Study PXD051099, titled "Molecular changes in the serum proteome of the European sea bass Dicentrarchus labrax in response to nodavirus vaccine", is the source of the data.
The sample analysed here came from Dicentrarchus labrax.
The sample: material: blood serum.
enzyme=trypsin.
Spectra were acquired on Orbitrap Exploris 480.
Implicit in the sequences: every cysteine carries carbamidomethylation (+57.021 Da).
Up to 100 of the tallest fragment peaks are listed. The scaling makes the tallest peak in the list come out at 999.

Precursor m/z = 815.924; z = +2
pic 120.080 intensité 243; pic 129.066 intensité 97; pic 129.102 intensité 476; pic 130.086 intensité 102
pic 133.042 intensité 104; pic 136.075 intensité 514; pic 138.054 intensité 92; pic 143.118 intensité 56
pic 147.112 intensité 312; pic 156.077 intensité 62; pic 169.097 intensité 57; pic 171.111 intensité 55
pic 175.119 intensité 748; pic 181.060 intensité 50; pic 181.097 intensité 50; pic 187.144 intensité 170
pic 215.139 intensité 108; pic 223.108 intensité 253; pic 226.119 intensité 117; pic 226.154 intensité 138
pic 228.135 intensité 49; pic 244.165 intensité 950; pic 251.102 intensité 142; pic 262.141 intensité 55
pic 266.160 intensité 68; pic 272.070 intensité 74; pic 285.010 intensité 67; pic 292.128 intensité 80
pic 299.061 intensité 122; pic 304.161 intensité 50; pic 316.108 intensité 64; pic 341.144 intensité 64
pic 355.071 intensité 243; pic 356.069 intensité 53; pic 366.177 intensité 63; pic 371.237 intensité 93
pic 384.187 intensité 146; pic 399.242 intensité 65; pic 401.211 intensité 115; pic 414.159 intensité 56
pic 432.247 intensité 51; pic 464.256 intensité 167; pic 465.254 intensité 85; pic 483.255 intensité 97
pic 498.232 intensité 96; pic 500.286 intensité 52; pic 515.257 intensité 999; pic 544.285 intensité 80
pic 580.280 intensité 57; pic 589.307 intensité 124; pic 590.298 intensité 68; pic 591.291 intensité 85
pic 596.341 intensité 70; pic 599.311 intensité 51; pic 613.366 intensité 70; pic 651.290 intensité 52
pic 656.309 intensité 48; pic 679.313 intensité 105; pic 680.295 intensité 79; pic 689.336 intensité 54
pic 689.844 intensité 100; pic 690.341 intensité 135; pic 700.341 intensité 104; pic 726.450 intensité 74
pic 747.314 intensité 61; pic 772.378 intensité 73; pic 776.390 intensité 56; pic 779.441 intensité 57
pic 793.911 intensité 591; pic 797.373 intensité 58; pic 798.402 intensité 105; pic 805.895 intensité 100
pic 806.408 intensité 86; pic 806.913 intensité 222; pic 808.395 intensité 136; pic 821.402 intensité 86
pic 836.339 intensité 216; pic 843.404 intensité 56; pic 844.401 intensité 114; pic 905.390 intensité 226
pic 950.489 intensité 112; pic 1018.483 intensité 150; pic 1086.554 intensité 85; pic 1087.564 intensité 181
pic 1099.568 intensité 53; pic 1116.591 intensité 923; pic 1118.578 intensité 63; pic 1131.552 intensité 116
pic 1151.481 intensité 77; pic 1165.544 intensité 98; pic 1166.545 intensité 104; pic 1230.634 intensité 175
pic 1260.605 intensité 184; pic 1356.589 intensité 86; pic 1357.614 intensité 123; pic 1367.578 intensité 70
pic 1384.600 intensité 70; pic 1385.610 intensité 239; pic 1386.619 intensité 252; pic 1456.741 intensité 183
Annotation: 175.119 [y1+], 187.144 [a2+], 215.139 [b2+], 304.161 [y2+], 341.144 [internal NPE], 371.237 [b3+], 384.187 [y3-NH3+], 401.211 [y3+], 414.159 [internal SDNP], 483.255 [b4-NH3+], 498.232 [y4-NH3+], 500.286 [b4+], 515.257 [y4+], 596.341 [b5-NH3+], 613.366 [b5+], 700.341 [y12-NH3++], 726.450 [b6+], 806.913 [precursor-H2O++], 905.390 [y8+], 1018.483 [y9+], 1099.568 [b10-NH3+], 1116.591 [b10+], 1131.552 [y10+], 1230.634 [b11+], 1260.605 [y11+], 1456.741 [b13+]
Candidate sequences:
1. TLRELISTSDNPER [very strong, 99%]
Modified residues: none
Elemental formula: C67H115N21O26
Matched intensity: 36%
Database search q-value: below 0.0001
Species: Dicentrarchus labrax
Stretches of unproven order: T1-L2, S7-D10